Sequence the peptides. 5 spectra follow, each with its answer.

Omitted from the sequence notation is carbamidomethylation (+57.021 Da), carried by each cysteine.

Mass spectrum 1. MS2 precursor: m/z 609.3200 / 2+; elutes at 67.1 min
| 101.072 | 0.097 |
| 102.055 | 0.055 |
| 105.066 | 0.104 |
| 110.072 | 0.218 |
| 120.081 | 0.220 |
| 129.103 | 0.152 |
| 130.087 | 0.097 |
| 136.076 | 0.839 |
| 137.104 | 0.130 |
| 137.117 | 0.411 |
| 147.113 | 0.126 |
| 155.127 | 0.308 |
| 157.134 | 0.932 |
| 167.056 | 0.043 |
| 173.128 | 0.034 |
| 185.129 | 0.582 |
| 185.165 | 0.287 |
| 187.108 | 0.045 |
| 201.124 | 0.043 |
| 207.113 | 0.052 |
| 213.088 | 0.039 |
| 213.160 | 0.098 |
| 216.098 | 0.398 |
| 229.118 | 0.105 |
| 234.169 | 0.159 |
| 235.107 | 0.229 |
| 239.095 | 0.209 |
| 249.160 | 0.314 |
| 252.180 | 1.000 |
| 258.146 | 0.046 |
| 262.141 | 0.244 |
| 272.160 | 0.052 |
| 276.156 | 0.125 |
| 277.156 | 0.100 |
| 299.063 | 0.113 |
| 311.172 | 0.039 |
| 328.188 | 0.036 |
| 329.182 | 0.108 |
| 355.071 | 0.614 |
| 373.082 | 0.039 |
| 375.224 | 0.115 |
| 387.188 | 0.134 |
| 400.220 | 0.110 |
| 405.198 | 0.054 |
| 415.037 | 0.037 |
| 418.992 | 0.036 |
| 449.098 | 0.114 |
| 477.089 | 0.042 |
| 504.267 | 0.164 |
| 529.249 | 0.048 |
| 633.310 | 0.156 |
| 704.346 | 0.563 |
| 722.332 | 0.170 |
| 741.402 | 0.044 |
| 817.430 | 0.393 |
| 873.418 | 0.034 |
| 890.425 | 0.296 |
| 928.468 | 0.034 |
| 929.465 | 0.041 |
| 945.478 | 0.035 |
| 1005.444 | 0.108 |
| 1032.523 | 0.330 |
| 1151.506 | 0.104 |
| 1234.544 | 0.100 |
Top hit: ALSQLAEVEEK via the M+1 peak (probable, 90%)
Mods: none
Formula: C52H89N13O20
Cleavages seen: 9 of 10
Ion assignments:
| 101.072 | 0.097 | = Q immonium
| 102.055 | 0.055 | = E immonium
| 105.066 | 0.104 | = unassigned
| 110.072 | 0.218 | = unassigned
| 120.081 | 0.220 | = unassigned
| 129.103 | 0.152 | = y1-H2O
| 130.087 | 0.097 | = y1-NH3
| 136.076 | 0.839 | = unassigned
| 137.104 | 0.130 | = unassigned
| 137.117 | 0.411 | = unassigned
| 147.113 | 0.126 | = y1
| 155.127 | 0.308 | = unassigned
| 157.134 | 0.932 | = a2
| 167.056 | 0.043 | = unassigned
| 173.128 | 0.034 | = unassigned
| 185.129 | 0.582 | = b2
| 185.165 | 0.287 | = unassigned
| 187.108 | 0.045 | = unassigned
| 201.124 | 0.043 | = unassigned
| 207.113 | 0.052 | = unassigned
| 213.088 | 0.039 | = unassigned
| 213.160 | 0.098 | = unassigned
| 216.098 | 0.398 | = unassigned
| 229.118 | 0.105 | = unassigned
| 234.169 | 0.159 | = unassigned
| 235.107 | 0.229 | = unassigned
| 239.095 | 0.209 | = unassigned
| 249.160 | 0.314 | = unassigned
| 252.180 | 1.000 | = unassigned
| 258.146 | 0.046 | = y2-H2O
| 262.141 | 0.244 | = unassigned
| 272.160 | 0.052 | = b3
| 276.156 | 0.125 | = y2
| 277.156 | 0.100 | = unassigned
| 299.063 | 0.113 | = unassigned
| 311.172 | 0.039 | = internal-LSQ-H2O
| 328.188 | 0.036 | = unassigned
| 329.182 | 0.108 | = internal-LSQ
| 355.071 | 0.614 | = unassigned
| 373.082 | 0.039 | = unassigned
| 375.224 | 0.115 | = unassigned
| 387.188 | 0.134 | = y3-H2O
| 400.220 | 0.110 | = b4
| 405.198 | 0.054 | = y3
| 415.037 | 0.037 | = unassigned
| 418.992 | 0.036 | = unassigned
| 449.098 | 0.114 | = unassigned
| 477.089 | 0.042 | = unassigned
| 504.267 | 0.164 | = y4
| 529.249 | 0.048 | = unassigned
| 633.310 | 0.156 | = y5
| 704.346 | 0.563 | = y6
| 722.332 | 0.170 | = unassigned
| 741.402 | 0.044 | = unassigned
| 817.430 | 0.393 | = y7
| 873.418 | 0.034 | = unassigned
| 890.425 | 0.296 | = unassigned
| 928.468 | 0.034 | = y8-NH3
| 929.465 | 0.041 | = y8-NH3 isotope
| 945.478 | 0.035 | = unassigned
| 1005.444 | 0.108 | = unassigned
| 1032.523 | 0.330 | = y9
| 1151.506 | 0.104 | = unassigned
| 1234.544 | 0.100 | = unassigned

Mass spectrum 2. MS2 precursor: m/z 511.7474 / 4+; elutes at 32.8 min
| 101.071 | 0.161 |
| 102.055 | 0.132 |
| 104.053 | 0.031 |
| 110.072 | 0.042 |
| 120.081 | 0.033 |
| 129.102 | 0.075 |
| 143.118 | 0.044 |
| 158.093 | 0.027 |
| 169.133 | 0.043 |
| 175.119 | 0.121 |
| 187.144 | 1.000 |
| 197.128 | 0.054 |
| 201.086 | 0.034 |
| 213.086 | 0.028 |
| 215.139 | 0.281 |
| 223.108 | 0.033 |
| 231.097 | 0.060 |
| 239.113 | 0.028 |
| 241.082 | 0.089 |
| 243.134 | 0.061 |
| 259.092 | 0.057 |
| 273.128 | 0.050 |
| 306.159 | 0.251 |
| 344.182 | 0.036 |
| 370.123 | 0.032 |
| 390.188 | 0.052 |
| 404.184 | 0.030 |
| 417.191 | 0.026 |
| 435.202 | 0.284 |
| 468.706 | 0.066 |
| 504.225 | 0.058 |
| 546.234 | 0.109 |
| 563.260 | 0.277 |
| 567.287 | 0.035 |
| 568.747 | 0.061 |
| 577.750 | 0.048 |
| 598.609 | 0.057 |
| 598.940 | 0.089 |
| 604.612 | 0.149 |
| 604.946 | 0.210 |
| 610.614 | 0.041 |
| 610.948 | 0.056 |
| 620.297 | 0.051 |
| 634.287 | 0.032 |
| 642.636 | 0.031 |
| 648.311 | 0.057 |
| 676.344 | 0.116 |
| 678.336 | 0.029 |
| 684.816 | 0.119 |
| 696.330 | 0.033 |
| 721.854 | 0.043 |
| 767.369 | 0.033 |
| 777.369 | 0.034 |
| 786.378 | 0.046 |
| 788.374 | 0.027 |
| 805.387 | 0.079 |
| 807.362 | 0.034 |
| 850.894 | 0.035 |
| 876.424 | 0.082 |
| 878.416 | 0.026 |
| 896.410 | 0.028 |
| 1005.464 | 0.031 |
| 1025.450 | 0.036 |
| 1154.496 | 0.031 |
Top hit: TLEEEAKTHEAQ(+0.98)IQEMR (confident, 99%)
Mods: deamidation on Q12
Formula: C84H138N24O33S
Cleavages seen: 13 of 16
Organism: Homo sapiens
Ion assignments:
| 101.071 | 0.161 | = Q immonium
| 102.055 | 0.132 | = E immonium
| 104.053 | 0.031 | = M immonium
| 110.072 | 0.042 | = H immonium
| 120.081 | 0.033 | = unassigned
| 129.102 | 0.075 | = unassigned
| 143.118 | 0.044 | = unassigned
| 158.093 | 0.027 | = y1-NH3
| 169.133 | 0.043 | = unassigned
| 175.119 | 0.121 | = y1
| 187.144 | 1.000 | = a2
| 197.128 | 0.054 | = b2-H2O
| 201.086 | 0.034 | = internal-EA
| 213.086 | 0.028 | = unassigned
| 215.139 | 0.281 | = b2
| 223.108 | 0.033 | = unassigned
| 231.097 | 0.060 | = internal-EE-CO
| 239.113 | 0.028 | = internal-TH
| 241.082 | 0.089 | = internal-EE-H2O
| 243.134 | 0.061 | = internal-LE
| 259.092 | 0.057 | = internal-EE
| 273.128 | 0.050 | = y4-H2O++
| 306.159 | 0.251 | = y2
| 344.182 | 0.036 | = b3
| 370.123 | 0.032 | = unassigned
| 390.188 | 0.052 | = b10+++
| 404.184 | 0.030 | = unassigned
| 417.191 | 0.026 | = y3-H2O
| 435.202 | 0.284 | = y3
| 468.706 | 0.066 | = unassigned
| 504.225 | 0.058 | = unassigned
| 546.234 | 0.109 | = y4-NH3
| 563.260 | 0.277 | = y4
| 567.287 | 0.035 | = unassigned
| 568.747 | 0.061 | = unassigned
| 577.750 | 0.048 | = unassigned
| 598.609 | 0.057 | = unassigned
| 598.940 | 0.089 | = unassigned
| 604.612 | 0.149 | = unassigned
| 604.946 | 0.210 | = unassigned
| 610.614 | 0.041 | = y15+++
| 610.948 | 0.056 | = y15+++ isotope
| 620.297 | 0.051 | = b11++
| 634.287 | 0.032 | = unassigned
| 642.636 | 0.031 | = unassigned
| 648.311 | 0.057 | = y16+++
| 676.344 | 0.116 | = y5
| 678.336 | 0.029 | = unassigned
| 684.816 | 0.119 | = b12++
| 696.330 | 0.033 | = unassigned
| 721.854 | 0.043 | = y12++
| 767.369 | 0.033 | = unassigned
| 777.369 | 0.034 | = y13-H2O++
| 786.378 | 0.046 | = y13++
| 788.374 | 0.027 | = unassigned
| 805.387 | 0.079 | = y6
| 807.362 | 0.034 | = unassigned
| 850.894 | 0.035 | = y14++
| 876.424 | 0.082 | = y7
| 878.416 | 0.026 | = unassigned
| 896.410 | 0.028 | = unassigned
| 1005.464 | 0.031 | = y8
| 1025.450 | 0.036 | = unassigned
| 1154.496 | 0.031 | = unassigned

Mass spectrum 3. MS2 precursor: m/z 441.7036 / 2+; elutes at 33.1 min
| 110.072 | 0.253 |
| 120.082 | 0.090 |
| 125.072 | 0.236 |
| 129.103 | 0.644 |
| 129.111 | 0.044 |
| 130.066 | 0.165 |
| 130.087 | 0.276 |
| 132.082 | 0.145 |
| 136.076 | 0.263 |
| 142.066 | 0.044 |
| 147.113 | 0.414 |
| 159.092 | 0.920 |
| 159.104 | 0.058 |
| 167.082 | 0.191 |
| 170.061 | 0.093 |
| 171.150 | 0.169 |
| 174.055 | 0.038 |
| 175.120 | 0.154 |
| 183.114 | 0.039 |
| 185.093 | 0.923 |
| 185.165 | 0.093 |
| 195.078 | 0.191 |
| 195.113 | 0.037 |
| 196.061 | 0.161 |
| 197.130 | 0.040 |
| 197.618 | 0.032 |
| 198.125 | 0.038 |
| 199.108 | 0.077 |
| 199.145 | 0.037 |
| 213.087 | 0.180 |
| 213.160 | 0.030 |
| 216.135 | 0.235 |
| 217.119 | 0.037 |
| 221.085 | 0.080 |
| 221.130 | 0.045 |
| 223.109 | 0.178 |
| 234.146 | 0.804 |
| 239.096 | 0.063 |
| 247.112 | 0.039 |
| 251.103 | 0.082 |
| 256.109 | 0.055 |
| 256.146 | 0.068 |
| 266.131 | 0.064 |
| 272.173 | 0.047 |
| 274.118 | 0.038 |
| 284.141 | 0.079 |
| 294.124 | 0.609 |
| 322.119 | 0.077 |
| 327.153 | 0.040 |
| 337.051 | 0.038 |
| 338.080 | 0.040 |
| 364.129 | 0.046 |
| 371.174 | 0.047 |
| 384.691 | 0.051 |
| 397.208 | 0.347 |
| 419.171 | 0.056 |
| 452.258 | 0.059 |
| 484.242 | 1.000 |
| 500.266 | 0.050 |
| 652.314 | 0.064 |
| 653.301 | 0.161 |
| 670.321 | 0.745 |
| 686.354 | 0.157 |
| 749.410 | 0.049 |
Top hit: N(+0.98)PWSYSK (confident, 99%)
Mods: deamidation on N1
Formula: C41H55N9O13
Cleavages seen: 5 of 6
Organism: Homo sapiens
Ion assignments:
| 110.072 | 0.253 | = unassigned
| 120.082 | 0.090 | = unassigned
| 125.072 | 0.236 | = unassigned
| 129.103 | 0.644 | = y1-H2O
| 129.111 | 0.044 | = unassigned
| 130.066 | 0.165 | = unassigned
| 130.087 | 0.276 | = y1-NH3
| 132.082 | 0.145 | = unassigned
| 136.076 | 0.263 | = Y immonium
| 142.066 | 0.044 | = unassigned
| 147.113 | 0.414 | = y1
| 159.092 | 0.920 | = W immonium
| 159.104 | 0.058 | = unassigned
| 167.082 | 0.191 | = unassigned
| 170.061 | 0.093 | = unassigned
| 171.150 | 0.169 | = unassigned
| 174.055 | 0.038 | = unassigned
| 175.120 | 0.154 | = unassigned
| 183.114 | 0.039 | = unassigned
| 185.093 | 0.923 | = a2
| 185.165 | 0.093 | = unassigned
| 195.078 | 0.191 | = b2-H2O
| 195.113 | 0.037 | = unassigned
| 196.061 | 0.161 | = b2-NH3
| 197.130 | 0.040 | = unassigned
| 197.618 | 0.032 | = unassigned
| 198.125 | 0.038 | = unassigned
| 199.108 | 0.077 | = unassigned
| 199.145 | 0.037 | = unassigned
| 213.087 | 0.180 | = b2
| 213.160 | 0.030 | = unassigned
| 216.135 | 0.235 | = y2-H2O
| 217.119 | 0.037 | = y2-NH3
| 221.085 | 0.080 | = unassigned
| 221.130 | 0.045 | = unassigned
| 223.109 | 0.178 | = internal-SY-CO
| 234.146 | 0.804 | = y2
| 239.096 | 0.063 | = unassigned
| 247.112 | 0.039 | = unassigned
| 251.103 | 0.082 | = internal-SY
| 256.109 | 0.055 | = internal-WS-H2O
| 256.146 | 0.068 | = internal-PW-CO
| 266.131 | 0.064 | = unassigned
| 272.173 | 0.047 | = unassigned
| 274.118 | 0.038 | = internal-WS
| 284.141 | 0.079 | = internal-PW
| 294.124 | 0.609 | = unassigned
| 322.119 | 0.077 | = unassigned
| 327.153 | 0.040 | = y5-NH3++
| 337.051 | 0.038 | = unassigned
| 338.080 | 0.040 | = unassigned
| 364.129 | 0.046 | = unassigned
| 371.174 | 0.047 | = a3
| 384.691 | 0.051 | = unassigned
| 397.208 | 0.347 | = y3
| 419.171 | 0.056 | = unassigned
| 452.258 | 0.059 | = unassigned
| 484.242 | 1.000 | = y4
| 500.266 | 0.050 | = unassigned
| 652.314 | 0.064 | = y5-H2O
| 653.301 | 0.161 | = unassigned
| 670.321 | 0.745 | = y5
| 686.354 | 0.157 | = unassigned
| 749.410 | 0.049 | = unassigned

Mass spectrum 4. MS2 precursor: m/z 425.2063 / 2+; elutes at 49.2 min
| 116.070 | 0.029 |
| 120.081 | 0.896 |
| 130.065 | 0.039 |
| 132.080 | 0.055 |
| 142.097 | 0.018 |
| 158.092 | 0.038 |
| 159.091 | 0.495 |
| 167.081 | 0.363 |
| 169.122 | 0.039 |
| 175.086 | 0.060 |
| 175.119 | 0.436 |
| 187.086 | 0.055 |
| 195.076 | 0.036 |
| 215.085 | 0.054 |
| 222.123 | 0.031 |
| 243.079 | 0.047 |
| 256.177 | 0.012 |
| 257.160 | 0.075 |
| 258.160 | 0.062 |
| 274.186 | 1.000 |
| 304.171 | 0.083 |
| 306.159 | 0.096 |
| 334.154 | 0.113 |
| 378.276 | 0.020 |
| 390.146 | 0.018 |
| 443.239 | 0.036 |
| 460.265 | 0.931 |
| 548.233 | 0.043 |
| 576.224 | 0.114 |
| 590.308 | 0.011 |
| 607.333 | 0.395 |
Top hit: (-17.03)-QMFWVR (probable, 95%)
Mods: cyclisation to pyroglutamate on the N-terminus
Formula: C41H56N10O8S
Cleavages seen: 4 of 5
Organism: Homo sapiens
Ion assignments:
| 116.070 | 0.029 | = unassigned
| 120.081 | 0.896 | = F immonium
| 130.065 | 0.039 | = unassigned
| 132.080 | 0.055 | = unassigned
| 142.097 | 0.018 | = unassigned
| 158.092 | 0.038 | = y1-NH3
| 159.091 | 0.495 | = W immonium
| 167.081 | 0.363 | = unassigned
| 169.122 | 0.039 | = unassigned
| 175.086 | 0.060 | = unassigned
| 175.119 | 0.436 | = y1
| 187.086 | 0.055 | = unassigned
| 195.076 | 0.036 | = unassigned
| 215.085 | 0.054 | = a2
| 222.123 | 0.031 | = unassigned
| 243.079 | 0.047 | = b2
| 256.177 | 0.012 | = y2-H2O
| 257.160 | 0.075 | = y2-NH3
| 258.160 | 0.062 | = unassigned
| 274.186 | 1.000 | = y2
| 304.171 | 0.083 | = y4++
| 306.159 | 0.096 | = internal-FW-CO
| 334.154 | 0.113 | = internal-FW
| 378.276 | 0.020 | = unassigned
| 390.146 | 0.018 | = b3
| 443.239 | 0.036 | = y3-NH3
| 460.265 | 0.931 | = y3
| 548.233 | 0.043 | = a4
| 576.224 | 0.114 | = b4
| 590.308 | 0.011 | = y4-NH3
| 607.333 | 0.395 | = y4

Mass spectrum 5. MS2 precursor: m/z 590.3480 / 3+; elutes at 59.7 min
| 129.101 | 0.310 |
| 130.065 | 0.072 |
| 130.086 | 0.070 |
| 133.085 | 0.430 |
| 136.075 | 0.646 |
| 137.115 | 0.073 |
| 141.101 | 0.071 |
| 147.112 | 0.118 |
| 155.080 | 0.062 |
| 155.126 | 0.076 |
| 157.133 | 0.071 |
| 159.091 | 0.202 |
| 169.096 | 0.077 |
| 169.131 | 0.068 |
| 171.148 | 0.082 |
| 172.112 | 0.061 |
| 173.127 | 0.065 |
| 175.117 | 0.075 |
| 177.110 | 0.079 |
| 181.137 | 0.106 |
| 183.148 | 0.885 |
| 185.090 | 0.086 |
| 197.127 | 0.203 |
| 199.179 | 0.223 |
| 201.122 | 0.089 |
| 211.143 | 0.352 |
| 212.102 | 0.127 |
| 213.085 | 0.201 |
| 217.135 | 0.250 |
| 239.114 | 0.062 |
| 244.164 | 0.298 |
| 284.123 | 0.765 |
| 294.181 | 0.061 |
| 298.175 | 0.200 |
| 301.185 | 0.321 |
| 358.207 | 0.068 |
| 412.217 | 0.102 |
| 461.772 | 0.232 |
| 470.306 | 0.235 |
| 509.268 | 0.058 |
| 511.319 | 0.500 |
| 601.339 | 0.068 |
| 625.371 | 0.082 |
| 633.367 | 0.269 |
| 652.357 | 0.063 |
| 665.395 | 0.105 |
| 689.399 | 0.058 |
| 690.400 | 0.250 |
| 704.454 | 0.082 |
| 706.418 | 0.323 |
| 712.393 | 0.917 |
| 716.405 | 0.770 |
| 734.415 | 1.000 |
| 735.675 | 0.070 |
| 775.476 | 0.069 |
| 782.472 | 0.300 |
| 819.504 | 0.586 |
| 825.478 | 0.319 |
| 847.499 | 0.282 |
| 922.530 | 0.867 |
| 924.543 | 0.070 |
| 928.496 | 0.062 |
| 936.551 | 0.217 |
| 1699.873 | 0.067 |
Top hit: RVLTYTIPISNPLGPK (confident, 99%)
Mods: none
Formula: C82H137N21O22
Cleavages seen: 10 of 15
Organism: Homo sapiens
Ion assignments:
| 129.101 | 0.310 | = y1-H2O
| 130.065 | 0.072 | = unassigned
| 130.086 | 0.070 | = y1-NH3
| 133.085 | 0.430 | = unassigned
| 136.075 | 0.646 | = Y immonium
| 137.115 | 0.073 | = unassigned
| 141.101 | 0.071 | = unassigned
| 147.112 | 0.118 | = y1
| 155.080 | 0.062 | = internal-GP
| 155.126 | 0.076 | = unassigned
| 157.133 | 0.071 | = unassigned
| 159.091 | 0.202 | = unassigned
| 169.096 | 0.077 | = unassigned
| 169.131 | 0.068 | = unassigned
| 171.148 | 0.082 | = unassigned
| 172.112 | 0.061 | = unassigned
| 173.127 | 0.065 | = internal-IS-CO
| 175.117 | 0.075 | = unassigned
| 177.110 | 0.079 | = unassigned
| 181.137 | 0.106 | = unassigned
| 183.148 | 0.885 | = internal-IP-CO
| 185.090 | 0.086 | = unassigned
| 197.127 | 0.203 | = unassigned
| 199.179 | 0.223 | = unassigned
| 201.122 | 0.089 | = internal-IS
| 211.143 | 0.352 | = internal-IP
| 212.102 | 0.127 | = internal-NP
| 213.085 | 0.201 | = unassigned
| 217.135 | 0.250 | = unassigned
| 239.114 | 0.062 | = unassigned
| 244.164 | 0.298 | = y2
| 284.123 | 0.765 | = unassigned
| 294.181 | 0.061 | = unassigned
| 298.175 | 0.200 | = internal-PIS
| 301.185 | 0.321 | = y3
| 358.207 | 0.068 | = unassigned
| 412.217 | 0.102 | = internal-PISN
| 461.772 | 0.232 | = y9++
| 470.306 | 0.235 | = b4
| 509.268 | 0.058 | = internal-PISNP
| 511.319 | 0.500 | = y5
| 601.339 | 0.068 | = unassigned
| 625.371 | 0.082 | = unassigned
| 633.367 | 0.269 | = b5
| 652.357 | 0.063 | = unassigned
| 665.395 | 0.105 | = unassigned
| 689.399 | 0.058 | = unassigned
| 690.400 | 0.250 | = unassigned
| 704.454 | 0.082 | = unassigned
| 706.418 | 0.323 | = a6
| 712.393 | 0.917 | = y7
| 716.405 | 0.770 | = b6-H2O
| 734.415 | 1.000 | = b6
| 735.675 | 0.070 | = unassigned
| 775.476 | 0.069 | = unassigned
| 782.472 | 0.300 | = unassigned
| 819.504 | 0.586 | = a7
| 825.478 | 0.319 | = y8
| 847.499 | 0.282 | = b7
| 922.530 | 0.867 | = y9
| 924.543 | 0.070 | = unassigned
| 928.496 | 0.062 | = unassigned
| 936.551 | 0.217 | = unassigned
| 1699.873 | 0.067 | = unassigned

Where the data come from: The sample analysed here came from Homo sapiens. Proteins were proteolysed with trypsin. Which fragmentation method? HCD.